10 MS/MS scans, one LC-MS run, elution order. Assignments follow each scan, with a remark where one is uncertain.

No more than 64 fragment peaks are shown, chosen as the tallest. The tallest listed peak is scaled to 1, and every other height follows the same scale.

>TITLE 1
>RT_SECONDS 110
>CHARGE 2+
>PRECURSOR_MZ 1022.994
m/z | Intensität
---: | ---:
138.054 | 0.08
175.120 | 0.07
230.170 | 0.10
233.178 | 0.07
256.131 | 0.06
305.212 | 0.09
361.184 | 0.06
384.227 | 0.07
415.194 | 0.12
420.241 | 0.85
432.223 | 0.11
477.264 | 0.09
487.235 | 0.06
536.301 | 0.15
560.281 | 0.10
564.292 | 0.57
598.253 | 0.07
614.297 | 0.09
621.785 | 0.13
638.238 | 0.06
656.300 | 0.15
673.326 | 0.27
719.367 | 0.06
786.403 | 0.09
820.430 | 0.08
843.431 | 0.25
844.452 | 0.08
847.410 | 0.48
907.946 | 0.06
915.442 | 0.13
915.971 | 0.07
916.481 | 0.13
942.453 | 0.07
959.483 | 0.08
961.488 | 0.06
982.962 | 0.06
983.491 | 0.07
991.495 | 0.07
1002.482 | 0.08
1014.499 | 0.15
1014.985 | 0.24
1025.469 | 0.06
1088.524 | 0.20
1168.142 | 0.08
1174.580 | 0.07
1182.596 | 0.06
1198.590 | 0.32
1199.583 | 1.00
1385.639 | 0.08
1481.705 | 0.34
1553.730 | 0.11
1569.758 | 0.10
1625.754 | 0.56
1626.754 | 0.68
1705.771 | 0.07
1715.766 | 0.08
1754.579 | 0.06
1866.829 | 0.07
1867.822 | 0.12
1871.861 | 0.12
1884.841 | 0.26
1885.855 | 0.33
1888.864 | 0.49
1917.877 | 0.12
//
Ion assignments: 175.120: y1, 361.184: y3, 415.194: y4-NH3, 420.241: b1, 432.223: y4, 477.264: b2, 536.301: a3, 560.281: y6, 564.292: b3, 656.300: y7-NH3, 673.326: y7, 786.403: y8, 843.431: y9, 847.410: b6, 942.453: b7-H2O, 1014.499: p-NH3(2+), 1088.524: b9, 1198.590: y13, 1481.705: y16, 1625.754: y18, 1626.754: y18 13C
Rank 1: (tmtpro)-DGSPGEP(ox)GANGLP(ox)GAAGER [more likely than not, 70%]; else something unlisted [less likely, 30%]
Observed mass: 2043.973 Da

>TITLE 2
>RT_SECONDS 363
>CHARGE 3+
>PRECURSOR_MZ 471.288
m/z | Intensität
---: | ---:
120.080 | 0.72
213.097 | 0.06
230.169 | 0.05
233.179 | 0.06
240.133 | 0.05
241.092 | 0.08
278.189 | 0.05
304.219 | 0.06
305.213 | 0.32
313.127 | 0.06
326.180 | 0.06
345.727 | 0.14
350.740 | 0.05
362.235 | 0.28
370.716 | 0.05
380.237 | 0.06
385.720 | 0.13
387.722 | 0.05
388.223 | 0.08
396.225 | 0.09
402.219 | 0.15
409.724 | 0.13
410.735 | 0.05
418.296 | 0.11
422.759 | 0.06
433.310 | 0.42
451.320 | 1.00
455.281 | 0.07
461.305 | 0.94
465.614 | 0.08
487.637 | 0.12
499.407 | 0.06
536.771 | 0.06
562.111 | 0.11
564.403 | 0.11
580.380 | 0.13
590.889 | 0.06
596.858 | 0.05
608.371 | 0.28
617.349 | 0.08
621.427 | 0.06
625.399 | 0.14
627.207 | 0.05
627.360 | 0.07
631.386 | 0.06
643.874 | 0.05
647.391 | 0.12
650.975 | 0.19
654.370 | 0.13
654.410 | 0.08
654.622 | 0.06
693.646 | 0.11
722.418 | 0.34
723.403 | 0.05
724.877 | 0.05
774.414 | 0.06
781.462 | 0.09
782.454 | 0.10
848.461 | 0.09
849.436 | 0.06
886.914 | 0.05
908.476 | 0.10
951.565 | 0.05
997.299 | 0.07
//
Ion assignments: 120.080: F immonium, 240.133: S(-h2o)GL internal, 241.092: NS(-h2o)G internal, 305.213: whole tag, 345.727: y4(2+), 362.235: b1, 433.310: a2, 451.320: y1, 461.305: b2, 465.614: p-NH3(3+), 564.403: y2, 580.380: a3, 608.371: b3, 621.427: y3, 722.418: b4, 774.414: b5-NH3, 848.461: b6, 951.565: y6
Rank 1: (tmtpro)-GVFNS(-h2o)GLK(tmtpro) [highly likely, 90%]
Modified residues: a TMTpro tag on the N-terminus, dehydration on S5 and a TMTpro tag on K8
Explained intensity: 59%
Protein match: Succinate--CoA ligase [GDP-forming] subunit beta, mitochondrial (SUCLG2, Q96I99)
Observed mass: 1410.842 Da

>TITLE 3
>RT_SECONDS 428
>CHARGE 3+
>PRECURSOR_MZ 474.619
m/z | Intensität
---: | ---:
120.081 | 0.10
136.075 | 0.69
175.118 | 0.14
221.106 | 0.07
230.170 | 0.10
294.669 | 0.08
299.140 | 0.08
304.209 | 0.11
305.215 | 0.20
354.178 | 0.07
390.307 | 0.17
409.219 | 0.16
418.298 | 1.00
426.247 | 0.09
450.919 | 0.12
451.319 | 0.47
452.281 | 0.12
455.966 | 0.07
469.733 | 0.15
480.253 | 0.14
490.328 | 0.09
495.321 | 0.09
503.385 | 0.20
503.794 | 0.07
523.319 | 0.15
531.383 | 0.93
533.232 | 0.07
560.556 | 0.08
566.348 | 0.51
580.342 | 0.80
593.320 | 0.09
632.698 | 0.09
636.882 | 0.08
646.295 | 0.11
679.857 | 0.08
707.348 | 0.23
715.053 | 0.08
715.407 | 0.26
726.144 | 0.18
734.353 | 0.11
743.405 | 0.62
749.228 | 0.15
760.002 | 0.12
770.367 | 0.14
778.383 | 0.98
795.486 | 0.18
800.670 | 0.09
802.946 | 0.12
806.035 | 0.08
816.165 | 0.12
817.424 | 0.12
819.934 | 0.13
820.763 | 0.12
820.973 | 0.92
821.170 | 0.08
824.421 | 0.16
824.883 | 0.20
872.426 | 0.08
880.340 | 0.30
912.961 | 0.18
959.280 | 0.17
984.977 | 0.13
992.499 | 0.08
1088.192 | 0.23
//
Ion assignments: 136.075: Y immonium, 175.118: y1, 305.215: whole tag, 354.178: y7(2+), 390.307: a1, 409.219: y3, 418.298: b1, 480.253: y4, 503.385: a2, 531.383: b2, 707.348: y7, 778.383: y8
Rank 1: (tmtpro)-LIIAGT(-h2o)SAYAR [about even, 50%]; else (tmtpro)-LIIAGTS(-h2o)AYAR [less likely, 35%]
The doubt is over which residue is modified.
Protein match: Serine hydroxymethyltransferase, mitochondrial (SHMT2, P34897)
Observed mass: 1420.835 Da

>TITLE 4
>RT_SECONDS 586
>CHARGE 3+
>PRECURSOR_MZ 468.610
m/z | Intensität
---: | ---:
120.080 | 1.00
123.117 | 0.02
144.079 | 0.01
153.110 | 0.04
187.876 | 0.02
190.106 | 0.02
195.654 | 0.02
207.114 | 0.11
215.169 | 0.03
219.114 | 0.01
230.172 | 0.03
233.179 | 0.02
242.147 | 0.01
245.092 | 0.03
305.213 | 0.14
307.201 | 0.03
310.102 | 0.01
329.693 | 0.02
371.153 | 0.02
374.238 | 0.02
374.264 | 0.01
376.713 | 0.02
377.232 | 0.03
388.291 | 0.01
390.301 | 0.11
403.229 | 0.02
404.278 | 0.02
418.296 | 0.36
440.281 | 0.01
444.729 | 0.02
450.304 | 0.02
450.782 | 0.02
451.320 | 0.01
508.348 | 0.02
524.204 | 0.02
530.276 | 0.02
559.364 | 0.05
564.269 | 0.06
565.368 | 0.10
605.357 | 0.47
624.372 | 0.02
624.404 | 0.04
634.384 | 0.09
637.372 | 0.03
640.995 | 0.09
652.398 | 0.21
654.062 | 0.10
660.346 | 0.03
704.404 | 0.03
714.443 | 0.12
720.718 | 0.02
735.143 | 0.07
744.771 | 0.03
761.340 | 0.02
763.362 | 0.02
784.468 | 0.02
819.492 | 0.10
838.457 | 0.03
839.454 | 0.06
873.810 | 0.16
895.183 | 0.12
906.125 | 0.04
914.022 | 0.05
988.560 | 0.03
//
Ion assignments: 120.080: F immonium, 245.092: FD(-h2o) internal, 305.213: whole tag, 376.713: y4(2+), 390.301: a1, 418.296: b1, 451.320: y1, 508.348: y2, 565.368: b2, 605.357: y3, 624.404: a3, 634.384: b3-H2O, 652.398: b3, 839.454: y5
Rank 1: (tmtpro)-IFSFD(-h2o)GK(tmtpro) [highly likely, 90%]
Modified residues: a TMTpro tag on the N-terminus, dehydration on D5 and a TMTpro tag on K7
Explained intensity: 59%
Protein match: Collagen alpha-1(XVIII) chain (COL18A1, P39060)
Observed mass: 1402.808 Da

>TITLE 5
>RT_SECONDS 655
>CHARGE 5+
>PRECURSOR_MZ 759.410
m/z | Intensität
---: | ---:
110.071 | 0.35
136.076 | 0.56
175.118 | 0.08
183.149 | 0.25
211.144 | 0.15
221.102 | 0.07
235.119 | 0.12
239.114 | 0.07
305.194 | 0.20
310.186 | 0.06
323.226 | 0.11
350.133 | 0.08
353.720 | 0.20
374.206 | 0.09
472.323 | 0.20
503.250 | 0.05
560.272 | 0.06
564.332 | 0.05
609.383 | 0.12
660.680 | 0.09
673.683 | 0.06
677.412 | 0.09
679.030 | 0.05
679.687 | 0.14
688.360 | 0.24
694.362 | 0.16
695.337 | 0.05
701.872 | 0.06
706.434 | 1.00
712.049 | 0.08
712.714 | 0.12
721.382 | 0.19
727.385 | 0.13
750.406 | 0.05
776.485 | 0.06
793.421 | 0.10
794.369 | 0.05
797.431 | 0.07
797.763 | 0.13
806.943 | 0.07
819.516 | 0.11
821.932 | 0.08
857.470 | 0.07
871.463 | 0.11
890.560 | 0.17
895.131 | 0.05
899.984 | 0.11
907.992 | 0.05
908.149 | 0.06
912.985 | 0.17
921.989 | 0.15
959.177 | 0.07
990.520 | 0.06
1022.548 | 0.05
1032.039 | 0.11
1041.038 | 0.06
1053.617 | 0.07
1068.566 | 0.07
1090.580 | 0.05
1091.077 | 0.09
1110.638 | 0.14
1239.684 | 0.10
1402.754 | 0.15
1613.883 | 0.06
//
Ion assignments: 136.076: Y immonium, 305.194: y3(2+), 353.720: y4(2+), 609.383: y3, 706.434: y4, 890.560: y6
Rank 1: (tmtpro)-MDLIN(deam)STDYLINASTLVRNSTQFLAPASK(tmtpro) [less likely, 15%]; else (tmtpro)-MDLINSTDYLIN(deam)ASTLVRNSTQFLAPASK(tmtpro) [less likely, 10%]; else (tmtpro)-MDLINSTDYLINASTLVRN(deam)STQFLAPASK(tmtpro) [less likely, 10%]; else something unlisted [more likely than not, 65%]
Observed mass: 3792.014 Da

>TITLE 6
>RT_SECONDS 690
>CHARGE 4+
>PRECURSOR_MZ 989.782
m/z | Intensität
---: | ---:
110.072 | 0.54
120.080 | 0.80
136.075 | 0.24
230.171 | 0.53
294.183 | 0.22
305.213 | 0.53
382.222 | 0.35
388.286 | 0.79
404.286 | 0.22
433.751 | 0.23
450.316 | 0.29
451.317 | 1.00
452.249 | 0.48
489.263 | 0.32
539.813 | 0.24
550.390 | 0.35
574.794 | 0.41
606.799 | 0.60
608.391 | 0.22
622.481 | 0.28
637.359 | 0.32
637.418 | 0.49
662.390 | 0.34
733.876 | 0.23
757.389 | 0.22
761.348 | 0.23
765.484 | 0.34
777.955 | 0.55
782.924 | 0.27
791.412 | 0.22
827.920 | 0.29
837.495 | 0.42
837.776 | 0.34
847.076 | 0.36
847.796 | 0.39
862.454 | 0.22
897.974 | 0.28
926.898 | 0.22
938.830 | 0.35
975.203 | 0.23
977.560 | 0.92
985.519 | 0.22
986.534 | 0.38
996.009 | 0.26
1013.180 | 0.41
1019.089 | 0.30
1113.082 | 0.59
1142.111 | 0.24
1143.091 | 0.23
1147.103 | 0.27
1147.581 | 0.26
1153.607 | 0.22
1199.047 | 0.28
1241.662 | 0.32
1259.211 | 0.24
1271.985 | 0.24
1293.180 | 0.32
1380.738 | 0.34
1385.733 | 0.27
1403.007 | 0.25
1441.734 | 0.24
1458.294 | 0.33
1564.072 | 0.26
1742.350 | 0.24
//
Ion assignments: 110.072: H immonium, 120.080: F immonium, 136.075: Y immonium, 305.213: whole tag, 451.317: y1, 452.249: b1, 539.813: y7(2+), 550.390: y2, 637.418: y3, 662.390: b3, 765.484: y4, 977.560: y6, 1241.662: y8
Rank 1: (tmtpro)-M(ox)PITYDNGFLFIHTDK(tmtpro)PVYTPDQSVK(tmtpro) as its M+1 isotope [highly likely, 90%]
Modified residues: a TMTpro tag on the N-terminus, oxidation on M1, a TMTpro tag on K16 and a TMTpro tag on K26
Explained intensity: 29%
Protein match: Complement C5 (C5, P01031)
Observed mass: 3955.099 Da (M+1 peak)

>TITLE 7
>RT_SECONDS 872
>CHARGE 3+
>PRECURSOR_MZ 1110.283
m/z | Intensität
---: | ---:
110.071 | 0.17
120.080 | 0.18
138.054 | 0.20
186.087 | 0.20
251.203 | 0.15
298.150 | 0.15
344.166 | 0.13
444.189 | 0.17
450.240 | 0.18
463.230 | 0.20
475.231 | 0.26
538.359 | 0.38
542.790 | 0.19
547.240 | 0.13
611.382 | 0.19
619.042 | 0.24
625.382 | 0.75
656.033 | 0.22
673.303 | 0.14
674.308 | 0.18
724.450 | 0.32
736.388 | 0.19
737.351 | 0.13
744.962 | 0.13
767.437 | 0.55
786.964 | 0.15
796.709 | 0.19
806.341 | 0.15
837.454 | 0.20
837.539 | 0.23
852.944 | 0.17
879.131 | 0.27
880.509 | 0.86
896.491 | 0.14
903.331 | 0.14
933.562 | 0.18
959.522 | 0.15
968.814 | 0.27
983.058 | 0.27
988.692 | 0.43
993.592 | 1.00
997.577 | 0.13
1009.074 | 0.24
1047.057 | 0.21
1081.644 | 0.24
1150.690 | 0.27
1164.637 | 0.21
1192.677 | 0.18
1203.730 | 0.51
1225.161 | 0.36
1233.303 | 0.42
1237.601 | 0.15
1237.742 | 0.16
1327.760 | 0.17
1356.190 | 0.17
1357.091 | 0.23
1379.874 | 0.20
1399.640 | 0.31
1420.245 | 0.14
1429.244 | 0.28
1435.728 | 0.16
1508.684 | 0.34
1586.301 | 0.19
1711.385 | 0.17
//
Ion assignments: 344.166: PVM(ox) internal, 538.359: y2, 625.382: y3, 724.450: y4, 767.437: b4, 837.539: y5, 880.509: b5, 993.592: b6, 1150.690: y8, 1203.730: b8, 1237.742: y9
Rank 1: (tmtpro)-YGIEILPLPVM(ox)GGQSQSSDVVIVSSK(tmtpro) as its M+1 isotope [more likely than not, 80%]; else (tmtpro)-YGIEILPLP(ox)VMGGQSQSSDVVIVSSK(tmtpro) as its M+1 isotope [less likely, 5%]
The doubt is over which residue is modified.
Protein match: Protein OS-9 (OS9, Q13438)
Observed mass: 3327.827 Da (M+1 peak)

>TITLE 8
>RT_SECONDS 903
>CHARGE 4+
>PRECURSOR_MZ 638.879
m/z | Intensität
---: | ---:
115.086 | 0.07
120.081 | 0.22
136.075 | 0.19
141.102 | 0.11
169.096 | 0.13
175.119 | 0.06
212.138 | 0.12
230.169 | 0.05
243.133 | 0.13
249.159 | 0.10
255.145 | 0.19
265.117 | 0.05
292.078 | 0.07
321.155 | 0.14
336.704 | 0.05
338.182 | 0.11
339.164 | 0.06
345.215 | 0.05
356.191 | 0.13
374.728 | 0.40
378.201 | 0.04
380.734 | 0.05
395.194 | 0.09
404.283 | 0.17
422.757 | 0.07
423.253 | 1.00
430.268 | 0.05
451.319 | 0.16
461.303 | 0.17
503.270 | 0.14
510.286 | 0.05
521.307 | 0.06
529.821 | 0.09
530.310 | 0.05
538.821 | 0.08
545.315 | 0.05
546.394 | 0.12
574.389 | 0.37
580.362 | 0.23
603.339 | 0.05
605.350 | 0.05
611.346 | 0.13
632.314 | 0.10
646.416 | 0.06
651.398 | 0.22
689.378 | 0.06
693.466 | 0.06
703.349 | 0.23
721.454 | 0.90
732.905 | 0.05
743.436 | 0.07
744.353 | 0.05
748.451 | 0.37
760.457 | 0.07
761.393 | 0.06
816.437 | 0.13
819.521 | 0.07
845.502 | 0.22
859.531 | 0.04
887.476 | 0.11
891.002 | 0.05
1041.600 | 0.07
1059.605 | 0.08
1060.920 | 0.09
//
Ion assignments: 120.081: F immonium, 136.075: Y immonium, 141.102: PA-CO internal, 169.096: PA internal, 243.133: IE internal, 265.117: TY internal, 374.728: y4(2+), 378.201: TYI internal, 395.194: PPAE internal, 404.283: b1, 423.253: y5(2+), 451.319: y1, 461.303: b2, 529.821: b7-NH3(2+), 546.394: a3, 574.389: b3, 580.362: y2, 611.346: b8-NH3(2+), 651.398: y3, 721.454: b4, 748.451: y4, 845.502: y5
Rank 1: (tmtpro)-VGIFPRTYIELLPPAEK(tmtpro) as its M+1 isotope [highly likely, 90%]
Modified residues: a TMTpro tag on the N-terminus and a TMTpro tag on K17
Explained intensity: 62%
Protein match: Sorbin and SH3 domain-containing protein 1 (SORBS1, Q9BX66)
Observed mass: 2551.487 Da (M+1 peak)

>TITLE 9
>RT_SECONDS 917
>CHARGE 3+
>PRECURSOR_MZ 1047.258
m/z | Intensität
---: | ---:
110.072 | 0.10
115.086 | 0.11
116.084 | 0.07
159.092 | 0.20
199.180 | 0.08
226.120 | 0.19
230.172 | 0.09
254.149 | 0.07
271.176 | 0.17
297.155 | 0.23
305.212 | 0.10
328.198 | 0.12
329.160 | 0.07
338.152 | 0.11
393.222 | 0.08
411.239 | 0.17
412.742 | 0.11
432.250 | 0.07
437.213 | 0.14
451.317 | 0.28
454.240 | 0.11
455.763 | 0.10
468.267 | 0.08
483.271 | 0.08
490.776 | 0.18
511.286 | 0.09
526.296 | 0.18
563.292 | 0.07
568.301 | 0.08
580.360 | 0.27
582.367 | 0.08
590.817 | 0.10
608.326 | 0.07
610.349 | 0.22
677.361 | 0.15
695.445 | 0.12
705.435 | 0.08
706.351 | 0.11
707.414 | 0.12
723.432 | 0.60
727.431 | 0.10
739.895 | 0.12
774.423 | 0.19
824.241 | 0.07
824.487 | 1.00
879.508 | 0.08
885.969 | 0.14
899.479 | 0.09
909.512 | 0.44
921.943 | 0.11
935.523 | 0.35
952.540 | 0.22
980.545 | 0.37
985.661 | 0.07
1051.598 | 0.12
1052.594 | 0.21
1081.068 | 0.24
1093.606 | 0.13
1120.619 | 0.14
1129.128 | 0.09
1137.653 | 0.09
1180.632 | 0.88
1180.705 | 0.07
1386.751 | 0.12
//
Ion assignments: 159.092: W immonium, 226.120: PGA internal, 297.155: PGAA internal, 305.212: whole tag, 329.160: WAA internal, 412.742: y4(2+), 451.317: y1, 468.267: y5-H2O(2+), 580.360: y2, 582.367: a3, 610.349: b3, 705.435: b4-H2O, 723.432: b4, 727.431: y3, 824.487: y4, 909.512: b5, 935.523: y5-H2O, 980.545: b6, 1051.598: b7, 1052.594: b7 13C, 1180.632: b8
Rank 1: (tmtpro)-GFTLWAAEPGAARAVLLRQ(deam)PFEK(tmtpro) as its M+2 isotope [about even, 50%]; else (tmtpro)-GFTLWAAEPGAARAVLLRQPFEK(tmtpro) as its M+3 isotope [about even, 40%]
Either deamidation, or the instrument picked a heavier isotope.
Protein match: Alpha-1-syntrophin (SNTA1, Q13424)
Observed mass: 3138.752 Da (M+2 peak)

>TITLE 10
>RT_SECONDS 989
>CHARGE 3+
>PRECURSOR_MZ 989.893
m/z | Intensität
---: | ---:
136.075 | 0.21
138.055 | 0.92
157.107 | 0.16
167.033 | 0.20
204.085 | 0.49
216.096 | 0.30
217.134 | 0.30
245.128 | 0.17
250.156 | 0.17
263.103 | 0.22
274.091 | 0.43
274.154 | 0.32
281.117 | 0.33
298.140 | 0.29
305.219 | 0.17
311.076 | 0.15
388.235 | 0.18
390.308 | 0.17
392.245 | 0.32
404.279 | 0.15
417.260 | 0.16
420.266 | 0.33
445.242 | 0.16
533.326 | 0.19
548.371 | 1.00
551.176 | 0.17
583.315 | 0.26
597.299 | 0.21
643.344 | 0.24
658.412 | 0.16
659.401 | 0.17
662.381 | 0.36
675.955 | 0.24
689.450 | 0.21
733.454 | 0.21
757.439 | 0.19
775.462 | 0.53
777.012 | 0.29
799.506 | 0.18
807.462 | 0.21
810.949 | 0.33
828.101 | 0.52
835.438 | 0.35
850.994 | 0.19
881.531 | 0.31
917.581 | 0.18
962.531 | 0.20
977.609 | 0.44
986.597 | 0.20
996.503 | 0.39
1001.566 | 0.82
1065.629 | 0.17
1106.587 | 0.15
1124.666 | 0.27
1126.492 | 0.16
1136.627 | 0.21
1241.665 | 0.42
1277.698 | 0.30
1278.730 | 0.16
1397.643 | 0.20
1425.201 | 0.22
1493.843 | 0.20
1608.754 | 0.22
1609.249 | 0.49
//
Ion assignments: 136.075: Y immonium, 392.245: b1, 548.371: y2, 659.401: y3-NH3, 662.381: b4, 757.439: b5-H2O, 775.462: b5, 977.609: y6, 1001.566: b7, 1277.698: b9
Rank 1: (tmtpro)-SVGNLPEYLPFVLQEITSQPK(tmtpro) [highly likely, 90%]
Modified residues: a TMTpro tag on the N-terminus and a TMTpro tag on K21
Explained intensity: 24%
Protein match: Cullin-associated NEDD8-dissociated protein 1 (CAND1, Q86VP6)
Observed mass: 2966.657 Da
Peptide ends: one end was not made by the enzyme

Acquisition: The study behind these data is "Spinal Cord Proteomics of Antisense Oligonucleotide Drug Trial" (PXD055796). The sample comes from Homo sapiens. Post-mortem spinal cord tissue from C9orf72 ALS patients treated with the antisense oligonucleotide BIIB078, untreated C9orf72 ALS cases and controls was profiled by global proteomics to assess target engagement and proteome changes. Samples were TMT-multiplexed in two batches, each fractionated offline by high-pH reversed-phase chromatography. Urea lysis, LysC/trypsin digestion, HLB desalting, TMT labelling with a pooled internal standard per batch, high-pH reversed-phase offline fractionation, nano C18 180-min gradient, data-dependent HCD MS/MS on Orbitrap Astral. Sample details: run type: fraction series; material: spinal cord tissue; extract: high-pH reversed-phase peptide fraction; fraction: 24. The protein sample was treated with trypsin for digestion. The instrument was Orbitrap Astral, and the fragmentation method was HCD.